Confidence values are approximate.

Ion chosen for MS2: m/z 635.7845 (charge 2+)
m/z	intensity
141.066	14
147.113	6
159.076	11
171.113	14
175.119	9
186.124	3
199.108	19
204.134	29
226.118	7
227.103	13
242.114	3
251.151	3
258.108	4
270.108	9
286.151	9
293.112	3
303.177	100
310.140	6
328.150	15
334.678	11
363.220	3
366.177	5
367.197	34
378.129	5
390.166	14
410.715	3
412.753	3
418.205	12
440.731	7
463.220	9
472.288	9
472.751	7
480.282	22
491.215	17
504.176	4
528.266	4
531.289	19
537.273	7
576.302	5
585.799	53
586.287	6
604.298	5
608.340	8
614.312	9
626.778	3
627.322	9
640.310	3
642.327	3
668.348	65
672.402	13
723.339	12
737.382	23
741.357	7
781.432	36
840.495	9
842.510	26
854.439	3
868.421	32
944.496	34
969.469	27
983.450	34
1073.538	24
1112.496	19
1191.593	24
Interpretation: GTEDMEQLYGK, probability 99%
Mods: none; Intensity explained: 26%; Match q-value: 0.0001; Protein match: tRNA-splicing endonuclease subunit Sen2 (Tsen2, Q6P7W5); Order not fixed by the main ion series: G1-T2
Marked peaks: {"y1": 147.113, "y2": 204.134, "y3": 367.197, "y4": 480.282, "y5": 608.340, "y6": 737.382, "y7": 868.421, "y8": 983.450, "y9": 1112.496, "b2": 159.076, "y2-H2O": 186.124, "b2-H2O": 141.066, "b3-H2O": 270.108, "prec-H2O²⁺": 626.778, "internal-DMEQ": 504.176}

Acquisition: The sample was prepared from Mus musculus. Peptides were produced with trypsin as the protease. MS instrument: Q Exactive HF. Fragments with a clear isotope pattern were recalculated as singly charged ions.